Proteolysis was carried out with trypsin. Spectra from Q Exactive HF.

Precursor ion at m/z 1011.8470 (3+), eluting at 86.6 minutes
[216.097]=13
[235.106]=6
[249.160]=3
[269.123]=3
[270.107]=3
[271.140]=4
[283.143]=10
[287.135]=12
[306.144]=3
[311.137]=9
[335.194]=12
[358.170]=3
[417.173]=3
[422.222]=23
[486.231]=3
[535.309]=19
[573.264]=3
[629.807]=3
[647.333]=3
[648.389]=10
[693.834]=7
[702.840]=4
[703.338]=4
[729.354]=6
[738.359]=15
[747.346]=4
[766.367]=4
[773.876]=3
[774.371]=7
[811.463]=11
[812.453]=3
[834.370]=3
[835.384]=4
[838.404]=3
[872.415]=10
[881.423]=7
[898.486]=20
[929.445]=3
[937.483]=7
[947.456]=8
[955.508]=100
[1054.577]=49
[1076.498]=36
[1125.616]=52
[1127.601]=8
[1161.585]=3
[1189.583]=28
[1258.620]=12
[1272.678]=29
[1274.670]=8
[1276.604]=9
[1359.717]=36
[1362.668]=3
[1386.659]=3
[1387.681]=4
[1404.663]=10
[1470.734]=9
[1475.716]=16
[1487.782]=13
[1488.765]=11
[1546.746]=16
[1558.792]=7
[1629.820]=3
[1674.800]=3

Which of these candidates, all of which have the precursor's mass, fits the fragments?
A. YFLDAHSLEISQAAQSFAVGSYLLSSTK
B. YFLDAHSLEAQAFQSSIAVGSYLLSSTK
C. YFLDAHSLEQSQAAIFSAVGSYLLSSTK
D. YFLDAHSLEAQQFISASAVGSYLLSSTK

YFLDAHSLEISQAAQSFAVGSYLLSSTK, labeled A.

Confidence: 99%
Fragment assignments: int. SQ (216.097), int. SF (235.106), int. SQA-H2O (269.123), int. QAA (271.140), a2 (283.143), int. SQA (287.135), int. SFA (306.144), b2 (311.137), y3 (335.194), int. SQAA (358.170), y4 (422.222), y5 (535.309), b11-H2O++ (629.807), y6 (648.389), b12-H2O++ (693.834), b12++ (702.840), b12++ M+1 (703.338), b13-H2O++ (729.354), b13++ (738.359), b6 (747.346), b14++ (773.876), y7 (811.463), b7 (834.370), b16-H2O++ (872.415), b16++ (881.423), y8 (898.486), b8-H2O (929.445), y9-H2O (937.483), b8 (947.456), y9 (955.508), y10 (1054.577), b9 (1076.498), y11 (1125.616), a10 (1161.585), b10 (1189.583), b11-H2O (1258.620), y12 (1272.678), b11 (1276.604), y13 (1359.717), b12-H2O (1386.659), b12 (1404.663), y14-NH3 (1470.734), b13 (1475.716), y14 (1487.782), b14 (1546.746), y15 (1558.792), y16 (1629.820), b15 (1674.800)